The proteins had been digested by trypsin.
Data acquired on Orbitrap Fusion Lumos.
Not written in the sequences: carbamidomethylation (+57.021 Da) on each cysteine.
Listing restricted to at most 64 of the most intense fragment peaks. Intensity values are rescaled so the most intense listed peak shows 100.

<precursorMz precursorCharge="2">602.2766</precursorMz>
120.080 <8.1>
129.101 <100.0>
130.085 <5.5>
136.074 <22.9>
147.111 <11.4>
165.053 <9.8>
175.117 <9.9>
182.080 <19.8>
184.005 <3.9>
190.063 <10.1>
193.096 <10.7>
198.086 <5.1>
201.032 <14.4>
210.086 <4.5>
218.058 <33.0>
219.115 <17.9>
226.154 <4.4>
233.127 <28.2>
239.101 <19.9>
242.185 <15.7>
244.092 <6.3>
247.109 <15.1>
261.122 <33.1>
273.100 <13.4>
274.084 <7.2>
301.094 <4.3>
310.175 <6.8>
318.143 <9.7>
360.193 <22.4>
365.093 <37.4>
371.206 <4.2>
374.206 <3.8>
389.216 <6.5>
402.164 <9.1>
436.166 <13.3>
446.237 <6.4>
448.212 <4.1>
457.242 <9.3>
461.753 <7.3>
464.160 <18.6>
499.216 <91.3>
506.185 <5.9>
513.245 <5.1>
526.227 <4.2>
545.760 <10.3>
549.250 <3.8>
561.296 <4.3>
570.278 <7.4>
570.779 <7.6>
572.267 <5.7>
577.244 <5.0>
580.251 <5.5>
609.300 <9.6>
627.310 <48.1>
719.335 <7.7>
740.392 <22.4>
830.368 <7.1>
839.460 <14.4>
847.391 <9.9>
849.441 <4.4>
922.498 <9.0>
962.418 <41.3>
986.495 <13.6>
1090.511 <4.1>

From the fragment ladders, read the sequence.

Precursor at m/z 602.2766 and 2+, hence neutral mass 1202.539 Da.

From the C-terminus, the y series, with water plus one proton (19.018) as its origin:
y1 182.080: +163.062 = Y
y2 239.101: +57.021 = G
y3 402.164: +163.063 = Y
y4 499.216: +97.052 = P
y5 627.310: +128.094 = K
y6 740.392: +113.082 = L/I
y7 839.460: +99.068 = V
y8 986.495: +147.035 = M(+15.99)
How far from the last y ion to MH+? 217.05 = a gap consistent with C(+57.02) + G

Start at 1.007 (a proton) and follow the b series from the N-terminus:
b2 218.058: +217.051 = a gap consistent with C(+57.02) + G
b3 365.093: +147.035 = M(+15.99)
b4 464.160: +99.067 = V
b5 577.244: +113.084 = L/I

Sequence with mass gaps: [217.051 Da]M(+15.99)VLKPYGY. I and L are not distinguished.

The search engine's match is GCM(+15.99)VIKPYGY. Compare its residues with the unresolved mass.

GC(+57.02) accounts for the 217.051 gap (calc. 217.052).
The peptide's calculated mass is 1202.546 Da.

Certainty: 99%
Peak assignments: {"136.07": "immonium Y", "182.08": "y1", "190.06": "a2", "218.06": "b2", "239.10": "y2", "301.09": "b3-CH4SO", "318.14": "int(PYG)", "360.19": "int(M(+15.99)VI)", "365.09": "b3", "389.22": "int(KPY)", "402.16": "y3", "436.17": "a4", "446.24": "int(KPYG)", "464.16": "b4", "499.22": "y4", "513.25": "b5-CH4SO", "549.25": "a5", "570.28": "precursor-CH4SO++", "570.78": "precursor-CH4SO++ iso1", "577.24": "b5", "627.31": "y5", "740.39": "y6", "839.46": "y7", "922.50": "y8-CH4SO", "986.50": "y8"}